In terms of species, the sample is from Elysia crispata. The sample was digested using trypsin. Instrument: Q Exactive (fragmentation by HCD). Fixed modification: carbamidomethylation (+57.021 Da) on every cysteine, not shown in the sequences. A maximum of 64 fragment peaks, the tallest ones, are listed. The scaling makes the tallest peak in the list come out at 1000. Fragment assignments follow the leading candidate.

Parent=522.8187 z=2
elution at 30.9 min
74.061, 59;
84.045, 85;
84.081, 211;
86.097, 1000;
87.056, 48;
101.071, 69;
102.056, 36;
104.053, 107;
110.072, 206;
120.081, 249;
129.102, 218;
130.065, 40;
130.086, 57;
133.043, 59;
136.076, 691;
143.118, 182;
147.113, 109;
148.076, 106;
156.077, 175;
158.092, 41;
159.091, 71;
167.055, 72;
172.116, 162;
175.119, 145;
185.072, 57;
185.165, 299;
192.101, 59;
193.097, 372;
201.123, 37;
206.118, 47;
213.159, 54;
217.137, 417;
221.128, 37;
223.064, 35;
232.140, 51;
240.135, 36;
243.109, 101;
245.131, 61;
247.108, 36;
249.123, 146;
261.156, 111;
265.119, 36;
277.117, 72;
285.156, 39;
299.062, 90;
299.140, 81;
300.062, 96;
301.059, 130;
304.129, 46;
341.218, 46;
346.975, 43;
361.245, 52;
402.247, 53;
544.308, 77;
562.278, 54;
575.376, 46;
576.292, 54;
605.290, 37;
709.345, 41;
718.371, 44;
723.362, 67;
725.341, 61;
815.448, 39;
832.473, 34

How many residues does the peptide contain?
Residues: 9.

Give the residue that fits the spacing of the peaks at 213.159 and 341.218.
Subtraction gives 128.059, which matches the residue mass of glutamine (Q) (128.059).

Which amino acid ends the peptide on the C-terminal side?
Lysine, symbol K.

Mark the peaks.
147.11 y(1) | 361.25 y(3) | 575.38 y(5) | 832.47 y(7) | 213.16 b(2) | 341.22 b(3) | 129.10 y(1)-H2O | 130.09 y(1)-NH3 | 815.45 y(7)-NH3 | 185.17 a(2) | 74.06 imm T | 84.05 imm E-H2O | 84.08 imm K-NH3 | 86.10 imm L/I | 101.07 imm Q | 102.06 imm E

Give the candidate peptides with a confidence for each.
IVQETLTLK - 0.99

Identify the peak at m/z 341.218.
mz=341.218; ion=b(3); description=the first 3 residues (IVQ), charge 1+

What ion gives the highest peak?
The ion imm L/I accounts for m/z 86.097: the immonium ion of leucine or isoleucine.

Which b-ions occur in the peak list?
b2 and b3.

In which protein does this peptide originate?
Arp2/3 complex 34 kDa subunit (RRG08_000189, A0AAE1D5L7), residues 10 to 18.